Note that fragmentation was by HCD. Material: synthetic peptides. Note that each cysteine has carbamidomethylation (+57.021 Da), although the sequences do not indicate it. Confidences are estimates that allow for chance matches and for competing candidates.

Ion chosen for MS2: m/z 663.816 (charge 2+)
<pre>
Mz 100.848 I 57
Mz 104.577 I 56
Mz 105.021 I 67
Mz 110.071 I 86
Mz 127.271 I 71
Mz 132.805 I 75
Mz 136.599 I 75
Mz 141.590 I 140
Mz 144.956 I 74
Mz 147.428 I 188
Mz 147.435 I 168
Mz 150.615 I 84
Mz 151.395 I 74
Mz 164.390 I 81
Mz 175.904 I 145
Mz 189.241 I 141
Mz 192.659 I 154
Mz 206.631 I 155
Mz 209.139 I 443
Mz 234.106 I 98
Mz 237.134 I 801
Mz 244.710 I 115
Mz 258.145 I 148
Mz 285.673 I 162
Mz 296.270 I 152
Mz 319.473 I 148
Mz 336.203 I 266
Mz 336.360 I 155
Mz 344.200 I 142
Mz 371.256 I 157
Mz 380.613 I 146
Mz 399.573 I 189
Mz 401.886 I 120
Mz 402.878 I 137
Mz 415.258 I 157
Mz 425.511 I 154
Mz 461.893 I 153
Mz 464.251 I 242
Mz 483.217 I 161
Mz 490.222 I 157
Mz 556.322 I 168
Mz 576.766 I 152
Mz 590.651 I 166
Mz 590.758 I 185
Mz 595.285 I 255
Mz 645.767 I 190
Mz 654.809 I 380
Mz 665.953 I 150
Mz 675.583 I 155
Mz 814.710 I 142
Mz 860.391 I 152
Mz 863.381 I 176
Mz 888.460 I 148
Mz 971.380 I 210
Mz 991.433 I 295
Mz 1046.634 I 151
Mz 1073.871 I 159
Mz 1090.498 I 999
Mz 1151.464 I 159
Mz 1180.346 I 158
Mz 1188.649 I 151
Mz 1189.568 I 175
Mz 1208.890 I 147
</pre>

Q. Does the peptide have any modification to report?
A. No, none to report.

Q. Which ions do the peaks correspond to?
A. 110.07 imm. H; 209.14 a2; 237.13 b2; 336.20 b3; 464.25 y4; 590.76 b11^2; 595.29 y11^2; 654.81 prec-H2O^2; 860.39 y8; 863.38 b8; 991.43 y9; 1090.50 y10; 1189.57 y11

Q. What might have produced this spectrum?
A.
* HVVMHSGDGPYK (99%)